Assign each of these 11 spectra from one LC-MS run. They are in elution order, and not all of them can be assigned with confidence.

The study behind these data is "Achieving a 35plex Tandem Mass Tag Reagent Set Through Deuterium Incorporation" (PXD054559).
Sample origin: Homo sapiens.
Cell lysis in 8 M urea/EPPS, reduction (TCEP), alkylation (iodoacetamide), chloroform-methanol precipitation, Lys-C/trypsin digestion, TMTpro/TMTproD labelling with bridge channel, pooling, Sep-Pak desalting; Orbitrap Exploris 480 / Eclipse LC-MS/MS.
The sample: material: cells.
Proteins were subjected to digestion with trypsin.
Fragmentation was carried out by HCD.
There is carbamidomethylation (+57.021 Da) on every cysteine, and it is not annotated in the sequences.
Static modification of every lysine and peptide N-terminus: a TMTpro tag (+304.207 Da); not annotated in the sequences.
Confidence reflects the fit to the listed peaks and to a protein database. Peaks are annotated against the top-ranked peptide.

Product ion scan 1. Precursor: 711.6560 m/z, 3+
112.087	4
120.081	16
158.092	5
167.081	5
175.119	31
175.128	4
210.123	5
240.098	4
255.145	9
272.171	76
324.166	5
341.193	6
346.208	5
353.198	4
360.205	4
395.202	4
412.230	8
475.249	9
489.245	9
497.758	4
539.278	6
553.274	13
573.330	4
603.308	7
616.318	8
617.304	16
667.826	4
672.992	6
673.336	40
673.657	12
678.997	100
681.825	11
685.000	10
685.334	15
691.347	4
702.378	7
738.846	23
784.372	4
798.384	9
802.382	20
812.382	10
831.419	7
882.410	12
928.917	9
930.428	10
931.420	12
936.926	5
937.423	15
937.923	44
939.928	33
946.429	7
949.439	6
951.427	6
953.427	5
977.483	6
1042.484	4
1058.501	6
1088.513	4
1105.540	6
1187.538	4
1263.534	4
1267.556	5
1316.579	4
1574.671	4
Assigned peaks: no assignments
What it could be: unassigned

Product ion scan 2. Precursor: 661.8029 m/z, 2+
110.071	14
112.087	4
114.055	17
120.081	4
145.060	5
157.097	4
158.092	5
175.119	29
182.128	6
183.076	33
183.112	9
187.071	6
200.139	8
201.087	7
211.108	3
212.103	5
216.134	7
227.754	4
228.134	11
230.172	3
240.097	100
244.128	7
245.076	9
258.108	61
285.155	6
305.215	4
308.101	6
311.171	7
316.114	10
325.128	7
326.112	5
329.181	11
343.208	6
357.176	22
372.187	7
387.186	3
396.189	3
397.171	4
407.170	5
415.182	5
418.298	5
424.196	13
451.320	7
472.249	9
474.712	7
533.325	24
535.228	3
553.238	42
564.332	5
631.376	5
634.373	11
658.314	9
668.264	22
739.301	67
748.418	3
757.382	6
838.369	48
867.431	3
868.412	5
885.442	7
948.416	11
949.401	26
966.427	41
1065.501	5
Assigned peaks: no assignments
What it could be: no peptide assigned

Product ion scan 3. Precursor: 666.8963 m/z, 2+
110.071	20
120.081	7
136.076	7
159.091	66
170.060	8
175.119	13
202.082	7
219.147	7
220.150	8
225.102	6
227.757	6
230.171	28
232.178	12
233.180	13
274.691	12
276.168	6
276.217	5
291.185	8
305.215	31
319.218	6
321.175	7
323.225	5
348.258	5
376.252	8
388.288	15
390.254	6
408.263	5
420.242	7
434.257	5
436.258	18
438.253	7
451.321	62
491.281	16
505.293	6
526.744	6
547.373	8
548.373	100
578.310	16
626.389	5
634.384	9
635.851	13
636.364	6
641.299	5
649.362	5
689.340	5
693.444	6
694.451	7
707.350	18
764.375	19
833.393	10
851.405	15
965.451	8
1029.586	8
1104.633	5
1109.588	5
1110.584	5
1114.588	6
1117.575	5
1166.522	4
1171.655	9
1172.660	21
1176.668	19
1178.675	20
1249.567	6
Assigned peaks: no assignments
What it could be: none found

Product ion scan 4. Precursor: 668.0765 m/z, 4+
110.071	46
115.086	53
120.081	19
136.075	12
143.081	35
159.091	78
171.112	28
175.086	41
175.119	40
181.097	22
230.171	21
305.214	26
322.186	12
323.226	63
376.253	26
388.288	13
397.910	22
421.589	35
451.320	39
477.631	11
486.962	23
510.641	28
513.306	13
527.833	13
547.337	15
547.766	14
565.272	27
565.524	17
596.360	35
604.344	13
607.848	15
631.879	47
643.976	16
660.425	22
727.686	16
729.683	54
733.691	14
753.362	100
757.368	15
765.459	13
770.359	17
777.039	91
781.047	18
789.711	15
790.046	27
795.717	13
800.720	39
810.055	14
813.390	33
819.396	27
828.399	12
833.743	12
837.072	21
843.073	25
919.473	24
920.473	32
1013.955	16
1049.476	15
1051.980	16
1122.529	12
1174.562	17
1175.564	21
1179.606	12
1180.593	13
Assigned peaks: no assignments
What it could be: no reliable match

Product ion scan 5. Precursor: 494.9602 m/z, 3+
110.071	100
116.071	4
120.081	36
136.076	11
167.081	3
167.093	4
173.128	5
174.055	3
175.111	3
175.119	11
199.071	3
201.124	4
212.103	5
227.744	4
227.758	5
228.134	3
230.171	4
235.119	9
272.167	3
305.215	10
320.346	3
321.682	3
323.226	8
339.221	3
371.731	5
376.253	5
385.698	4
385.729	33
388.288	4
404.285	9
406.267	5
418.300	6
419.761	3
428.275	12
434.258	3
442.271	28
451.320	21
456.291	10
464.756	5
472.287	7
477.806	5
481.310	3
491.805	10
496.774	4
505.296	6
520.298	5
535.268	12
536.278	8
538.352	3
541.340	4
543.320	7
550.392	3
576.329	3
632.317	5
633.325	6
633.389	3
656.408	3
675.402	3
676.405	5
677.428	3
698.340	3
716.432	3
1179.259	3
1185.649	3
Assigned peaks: no assignments
What it could be: no confident match

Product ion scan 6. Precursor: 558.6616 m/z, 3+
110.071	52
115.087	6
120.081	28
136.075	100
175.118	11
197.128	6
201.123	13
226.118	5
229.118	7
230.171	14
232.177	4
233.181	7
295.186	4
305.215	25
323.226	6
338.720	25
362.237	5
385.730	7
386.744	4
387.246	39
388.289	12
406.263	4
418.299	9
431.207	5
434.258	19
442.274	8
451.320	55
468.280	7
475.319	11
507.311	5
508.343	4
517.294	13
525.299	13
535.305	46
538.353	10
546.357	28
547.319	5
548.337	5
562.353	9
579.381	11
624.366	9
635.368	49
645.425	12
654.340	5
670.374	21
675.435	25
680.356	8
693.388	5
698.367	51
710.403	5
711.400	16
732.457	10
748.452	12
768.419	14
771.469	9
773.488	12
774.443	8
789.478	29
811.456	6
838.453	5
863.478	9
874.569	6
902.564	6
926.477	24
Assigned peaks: no assignments
What it could be: unassigned

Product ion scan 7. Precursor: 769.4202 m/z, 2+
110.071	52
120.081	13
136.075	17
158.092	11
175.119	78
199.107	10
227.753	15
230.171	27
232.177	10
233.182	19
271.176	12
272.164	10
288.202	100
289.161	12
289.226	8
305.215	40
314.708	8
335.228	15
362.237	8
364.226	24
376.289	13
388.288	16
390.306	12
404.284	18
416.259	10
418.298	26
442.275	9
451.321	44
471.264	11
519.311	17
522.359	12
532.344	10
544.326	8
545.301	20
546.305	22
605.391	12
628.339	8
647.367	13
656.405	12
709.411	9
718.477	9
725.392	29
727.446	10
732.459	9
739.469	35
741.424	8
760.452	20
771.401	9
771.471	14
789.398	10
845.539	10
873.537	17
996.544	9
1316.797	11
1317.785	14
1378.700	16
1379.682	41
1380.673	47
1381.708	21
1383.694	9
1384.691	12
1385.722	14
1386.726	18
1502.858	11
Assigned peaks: no assignments
What it could be: not identified

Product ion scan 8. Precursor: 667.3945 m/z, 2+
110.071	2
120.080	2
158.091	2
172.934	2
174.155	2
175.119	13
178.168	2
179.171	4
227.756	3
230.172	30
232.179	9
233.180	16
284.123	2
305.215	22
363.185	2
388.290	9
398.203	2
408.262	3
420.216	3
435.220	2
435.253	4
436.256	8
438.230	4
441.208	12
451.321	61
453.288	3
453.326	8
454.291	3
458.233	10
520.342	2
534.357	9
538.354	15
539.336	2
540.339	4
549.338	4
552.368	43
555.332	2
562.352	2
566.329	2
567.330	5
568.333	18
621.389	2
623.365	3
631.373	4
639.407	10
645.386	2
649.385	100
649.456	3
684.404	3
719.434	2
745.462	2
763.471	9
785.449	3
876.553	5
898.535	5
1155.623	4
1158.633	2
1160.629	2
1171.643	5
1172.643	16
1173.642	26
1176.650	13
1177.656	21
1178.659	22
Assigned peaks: y1 at 175.119, y4 at 458.233, y6 at 684.404, y7 at 785.449, y8 at 898.535, b1 at 436.256, b2 at 549.338, b4 at 763.471, b5 at 876.553, y1-NH3 at 158.091, y4-NH3 at 441.208, b4-H2O at 745.462, a1 at 408.262, cleaved tag at 305.215
What it could be: {"MLTLLPGER": 0.90}
Modified residues: only the fixed ones
Matched intensity: 16%
Stretches of unproven order: P6-E8

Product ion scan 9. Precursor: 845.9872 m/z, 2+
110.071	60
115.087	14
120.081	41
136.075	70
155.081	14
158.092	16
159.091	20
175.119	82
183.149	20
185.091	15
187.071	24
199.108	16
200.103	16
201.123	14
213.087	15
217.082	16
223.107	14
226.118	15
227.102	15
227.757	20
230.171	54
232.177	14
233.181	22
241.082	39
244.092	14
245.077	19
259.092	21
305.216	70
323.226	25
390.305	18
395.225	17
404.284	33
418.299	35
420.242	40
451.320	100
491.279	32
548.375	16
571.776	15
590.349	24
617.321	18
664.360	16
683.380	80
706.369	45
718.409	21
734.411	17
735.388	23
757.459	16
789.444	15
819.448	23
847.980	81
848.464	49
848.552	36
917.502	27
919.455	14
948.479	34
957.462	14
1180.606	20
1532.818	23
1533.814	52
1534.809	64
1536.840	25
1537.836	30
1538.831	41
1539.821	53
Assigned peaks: no assignments
What it could be: unassigned

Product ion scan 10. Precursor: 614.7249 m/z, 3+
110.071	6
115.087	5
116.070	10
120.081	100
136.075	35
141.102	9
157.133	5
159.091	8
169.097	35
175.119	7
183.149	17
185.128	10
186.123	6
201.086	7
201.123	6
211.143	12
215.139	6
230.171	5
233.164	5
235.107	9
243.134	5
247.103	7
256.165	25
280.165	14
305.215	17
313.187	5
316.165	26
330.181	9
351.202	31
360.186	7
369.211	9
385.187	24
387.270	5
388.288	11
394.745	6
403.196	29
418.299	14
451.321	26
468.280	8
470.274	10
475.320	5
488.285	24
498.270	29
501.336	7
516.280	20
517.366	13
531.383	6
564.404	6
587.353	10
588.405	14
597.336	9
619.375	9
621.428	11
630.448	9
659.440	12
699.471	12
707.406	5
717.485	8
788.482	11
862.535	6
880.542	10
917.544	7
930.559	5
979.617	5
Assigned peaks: y1 at 451.321, y2 at 564.404, y3 at 621.428, b1 at 418.299, b2 at 517.366, b3 at 630.448, b4 at 717.485, b5 at 880.542, b6 at 979.617, b4-H2O at 699.471, b5-H2O at 862.535, Y immonium at 136.075, cleaved tag at 305.215
What it could be: {"LVLSYVLEGLK": 0.99}
Modified residues: only the fixed ones
Matched intensity: 20%
Stretches of unproven order: L7-E8

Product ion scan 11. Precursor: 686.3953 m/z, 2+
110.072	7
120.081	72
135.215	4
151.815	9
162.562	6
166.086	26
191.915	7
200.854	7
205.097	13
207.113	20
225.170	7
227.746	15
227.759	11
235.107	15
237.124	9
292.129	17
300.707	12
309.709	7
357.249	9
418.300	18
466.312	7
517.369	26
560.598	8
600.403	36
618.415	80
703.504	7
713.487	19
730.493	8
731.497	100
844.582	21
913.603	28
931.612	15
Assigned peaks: no assignments
What it could be: no peptide assigned